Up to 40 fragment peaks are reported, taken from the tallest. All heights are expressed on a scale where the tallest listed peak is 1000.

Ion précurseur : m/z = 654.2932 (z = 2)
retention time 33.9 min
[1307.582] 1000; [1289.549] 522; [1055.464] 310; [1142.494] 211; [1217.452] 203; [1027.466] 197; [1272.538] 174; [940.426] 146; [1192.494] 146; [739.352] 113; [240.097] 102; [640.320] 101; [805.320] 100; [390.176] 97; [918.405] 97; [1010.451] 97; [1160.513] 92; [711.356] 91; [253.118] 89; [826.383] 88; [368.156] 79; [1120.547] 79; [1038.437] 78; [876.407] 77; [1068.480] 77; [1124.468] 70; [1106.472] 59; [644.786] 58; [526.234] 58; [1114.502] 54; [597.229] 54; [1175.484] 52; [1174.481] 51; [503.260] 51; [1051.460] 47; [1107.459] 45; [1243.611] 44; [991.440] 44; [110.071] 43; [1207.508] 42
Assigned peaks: y2 +SF 253.118 | y3 +H 390.176 | y4 +L 503.260 | y5 +H 640.320 | y6 +A 711.356 | y7 +D 826.383 | y8 +N 940.426 | y9 +Q 1068.480 | b2 +(pyro)-QQ 240.097 | b3 +Q 368.156 | b5 +ND 597.229 | b7 +AH 805.320 | b8 +L 918.405 | b9 +H 1055.464 | b10 +S 1142.494 | y9-NH3 1051.460 | y9-NH3^2+ 526.234 | b9-NH3 1038.437 | a9 1027.466 | a10 1114.502 | precursor 1307.582 | immonium H 110.071
Shortlist: {"(pyro)-QQQNDAHLHSF": "99%"}
PTMs: cyclisation to pyroglutamate on the N-terminus; Chemical formula: C56H78N18O19; Monoisotopic mass: 1306.5691 Da; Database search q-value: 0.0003; Protein match: NF-kappa-B inhibitor zeta (NFKBIZ, Q9BYH8); Position in protein: 364-374; Protein's organism: Homo sapiens; Precursor neutral mass: 1306.572 Da

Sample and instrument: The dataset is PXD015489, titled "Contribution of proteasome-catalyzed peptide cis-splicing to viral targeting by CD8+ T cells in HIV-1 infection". The sample material stems from Homo sapiens. Conditions of this sample: strain: C8166; material: T cell line cells; treatment: uninfected; extract: HLA class I-bound peptides (W6/32 immunoprecipitation). Enzyme field: none; sample not digested. The data come from Orbitrap Fusion Lumos.